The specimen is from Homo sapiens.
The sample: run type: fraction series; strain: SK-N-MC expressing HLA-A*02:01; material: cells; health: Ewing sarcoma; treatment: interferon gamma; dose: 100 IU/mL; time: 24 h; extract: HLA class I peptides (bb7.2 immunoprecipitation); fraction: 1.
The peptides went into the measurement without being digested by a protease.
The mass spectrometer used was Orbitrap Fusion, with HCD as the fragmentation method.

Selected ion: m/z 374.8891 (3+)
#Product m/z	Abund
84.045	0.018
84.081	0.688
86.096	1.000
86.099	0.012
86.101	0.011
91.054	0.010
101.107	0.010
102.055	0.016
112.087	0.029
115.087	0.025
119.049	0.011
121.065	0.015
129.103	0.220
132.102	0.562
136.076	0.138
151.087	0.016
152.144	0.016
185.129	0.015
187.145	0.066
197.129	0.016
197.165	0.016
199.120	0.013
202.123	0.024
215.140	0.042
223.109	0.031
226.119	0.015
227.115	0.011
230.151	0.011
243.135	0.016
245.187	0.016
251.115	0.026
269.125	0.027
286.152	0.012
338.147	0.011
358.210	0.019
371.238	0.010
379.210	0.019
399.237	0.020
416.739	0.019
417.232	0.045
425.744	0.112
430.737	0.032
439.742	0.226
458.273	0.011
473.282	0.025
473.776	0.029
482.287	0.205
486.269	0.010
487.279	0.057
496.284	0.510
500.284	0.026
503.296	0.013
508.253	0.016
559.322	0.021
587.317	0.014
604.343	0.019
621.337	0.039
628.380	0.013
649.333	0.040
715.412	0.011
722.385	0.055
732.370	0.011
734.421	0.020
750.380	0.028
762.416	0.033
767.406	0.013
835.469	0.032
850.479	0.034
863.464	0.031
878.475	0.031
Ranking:
1. KTLERSYLL 0.98
Molecular formula: C51H87N13O15
Matched intensity: 73%
Backbone bonds with an ion: 5 of 8
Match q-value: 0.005
Protein match: Ribonucleoside-diphosphate reductase large subunit (RRM1, P23921)
Residues whose order the peaks leave open: K1-T2, L3-R5
Explained peaks:
86.096	Imm-L/I
84.081	Imm-K-NH3
132.102	y1
496.284	b8^2
439.742	b7^2
136.076	Imm-Y
187.145	int. TL-CO
487.279	b8-H2O^2
215.140	int. TL
850.479	a7
762.416	y6-H2O
430.737	b7-H2O^2
878.475	b7
112.087	Imm-R-NH3
500.284	int. TLER
399.237	int. LER
358.210	b6^2
84.045	Imm-E-H2O
102.055	Imm-E
245.187	y2
243.135	int. LE
197.129	int. TL-H2O
628.380	b5
286.152	int. ER
230.151	b2
715.412	b6
486.269	int. LERS
101.107	a1